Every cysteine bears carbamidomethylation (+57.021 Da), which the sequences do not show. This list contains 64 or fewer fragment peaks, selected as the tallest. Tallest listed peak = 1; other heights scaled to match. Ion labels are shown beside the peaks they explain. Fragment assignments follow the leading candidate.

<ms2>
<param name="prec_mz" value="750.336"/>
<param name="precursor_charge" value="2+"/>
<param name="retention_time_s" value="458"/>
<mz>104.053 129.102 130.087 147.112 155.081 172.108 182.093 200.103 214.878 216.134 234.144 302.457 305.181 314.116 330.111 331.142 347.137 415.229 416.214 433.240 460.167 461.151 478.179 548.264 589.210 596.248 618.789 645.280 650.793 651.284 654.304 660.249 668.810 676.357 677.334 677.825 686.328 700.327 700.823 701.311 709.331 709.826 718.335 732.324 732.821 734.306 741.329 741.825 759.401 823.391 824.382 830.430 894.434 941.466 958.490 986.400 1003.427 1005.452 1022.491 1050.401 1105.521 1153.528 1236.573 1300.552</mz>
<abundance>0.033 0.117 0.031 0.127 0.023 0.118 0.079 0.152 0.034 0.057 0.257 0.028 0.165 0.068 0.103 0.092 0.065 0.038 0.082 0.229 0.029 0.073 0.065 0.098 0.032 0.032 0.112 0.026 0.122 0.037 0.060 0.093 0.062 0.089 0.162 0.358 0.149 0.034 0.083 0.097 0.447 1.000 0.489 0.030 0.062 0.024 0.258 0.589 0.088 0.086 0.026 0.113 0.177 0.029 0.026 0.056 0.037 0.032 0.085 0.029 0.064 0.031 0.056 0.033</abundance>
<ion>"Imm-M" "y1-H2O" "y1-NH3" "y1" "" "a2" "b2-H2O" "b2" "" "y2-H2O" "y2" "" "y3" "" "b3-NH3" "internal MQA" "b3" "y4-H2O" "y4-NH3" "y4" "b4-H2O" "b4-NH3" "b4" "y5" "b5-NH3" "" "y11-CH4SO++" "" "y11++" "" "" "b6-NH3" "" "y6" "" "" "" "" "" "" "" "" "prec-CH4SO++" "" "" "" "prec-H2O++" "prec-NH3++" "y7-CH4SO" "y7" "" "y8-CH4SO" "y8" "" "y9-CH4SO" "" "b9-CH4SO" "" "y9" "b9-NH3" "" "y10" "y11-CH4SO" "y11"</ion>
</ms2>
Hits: {"QAM(+15.99)MQAM(+15.99)KDQASK": 0.85, "QAMM(+15.99)QAM(+15.99)KDQASK": 0.15}
PTMs: oxidation on M3 and oxidation on M7
Residues the ladder does not order: Q1-A2

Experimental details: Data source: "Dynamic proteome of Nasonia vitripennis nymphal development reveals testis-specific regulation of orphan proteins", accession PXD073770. Origin (species): Nasonia vitripennis. The proteins were cleaved with trypsin. Mass spectrometer used: Q Exactive HF.